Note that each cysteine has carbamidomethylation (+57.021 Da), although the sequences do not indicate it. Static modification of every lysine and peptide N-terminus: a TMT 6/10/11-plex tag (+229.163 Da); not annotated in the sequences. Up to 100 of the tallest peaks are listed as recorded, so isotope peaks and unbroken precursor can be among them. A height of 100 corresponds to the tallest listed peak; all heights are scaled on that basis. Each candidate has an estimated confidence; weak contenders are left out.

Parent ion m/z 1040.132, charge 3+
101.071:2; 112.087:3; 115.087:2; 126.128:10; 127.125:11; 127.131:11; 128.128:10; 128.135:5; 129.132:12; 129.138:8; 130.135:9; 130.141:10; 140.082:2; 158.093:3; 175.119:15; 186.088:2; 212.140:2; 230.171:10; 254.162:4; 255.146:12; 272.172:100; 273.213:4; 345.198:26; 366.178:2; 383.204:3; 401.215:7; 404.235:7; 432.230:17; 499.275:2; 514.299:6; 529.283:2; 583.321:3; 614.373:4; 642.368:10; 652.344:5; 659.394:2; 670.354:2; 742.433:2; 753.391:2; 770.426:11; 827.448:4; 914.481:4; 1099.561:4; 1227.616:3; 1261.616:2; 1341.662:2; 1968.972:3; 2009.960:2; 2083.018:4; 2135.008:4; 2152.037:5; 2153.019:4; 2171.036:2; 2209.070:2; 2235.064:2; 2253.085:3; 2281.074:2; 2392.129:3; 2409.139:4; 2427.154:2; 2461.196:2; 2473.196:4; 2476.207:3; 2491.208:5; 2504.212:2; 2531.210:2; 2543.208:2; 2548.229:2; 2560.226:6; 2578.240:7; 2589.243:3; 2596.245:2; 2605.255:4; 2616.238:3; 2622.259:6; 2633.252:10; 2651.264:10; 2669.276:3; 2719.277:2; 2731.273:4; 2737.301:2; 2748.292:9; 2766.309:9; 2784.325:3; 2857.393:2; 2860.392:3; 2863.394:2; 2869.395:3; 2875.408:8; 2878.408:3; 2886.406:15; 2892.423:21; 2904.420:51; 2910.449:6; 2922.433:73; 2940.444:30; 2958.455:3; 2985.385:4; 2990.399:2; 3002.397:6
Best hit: DSPLQGSGQQNSQAGQRNS[+79.9663]TSS[+79.9663]IEPR (uncertain, 60%); DSPLQGSGQQNSQAGQRNST[+79.9663]SS[+79.9663]IEPR (outside chance, 20%); DSPLQGSGQQNSQAGQRNS[+79.9663]TS[+79.9663]SIEPR (outside chance, 10%)
The doubt is over which residue is modified.
Peak assignments, taking the likeliest candidate: 101.071: imm Q | 112.087: imm R-NH3 | 126.128: reporter | 127.125: reporter | 127.131: reporter | 128.128: reporter | 128.135: reporter | 129.132: reporter | 129.138: reporter | 130.135: reporter | 130.141: reporter | 158.093: y1-NH3 | 175.119: y1 | 230.171: tag ion | 254.162: y2-H2O | 255.146: y2-NH3 | 272.172: y2 | 345.198: b1 | 383.204: y3-H2O | 401.215: y3 | 404.235: a2 | 432.230: b2 | 514.299: y4 | 529.283: b3 | 583.321: y5-H3PO4 | 614.373: a4 | 642.368: b4 | 670.354: y6-H3PO4 | 742.433: a5 | 770.426: b5 | 827.448: b6 | 914.481: b7 | 1099.561: b9 | 1227.616: b10 | 1341.662: b11 | 1968.972: b17 | 2083.018: b18 | 2152.037: b19-H3PO4 | 2253.085: b20-H3PO4

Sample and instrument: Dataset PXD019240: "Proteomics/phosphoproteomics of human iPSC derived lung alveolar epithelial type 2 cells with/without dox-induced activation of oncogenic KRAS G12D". The sample was obtained from Homo sapiens. The sample: strain: iPSC line with NKX2-1 GFP and SFTPC tdTomato reporters; material: iPSC-derived alveolar epithelial type 2 cells; genotype: doxycycline-inducible KRAS G12D in AAVS1; extract: phosphopeptide enrichment; tmt mix: doxycycline vs vehicle. Enzyme used for proteolysis: trypsin. MS instrument: Q Exactive HF-X. The software merged each recognised isotope cluster into one peak at charge 1.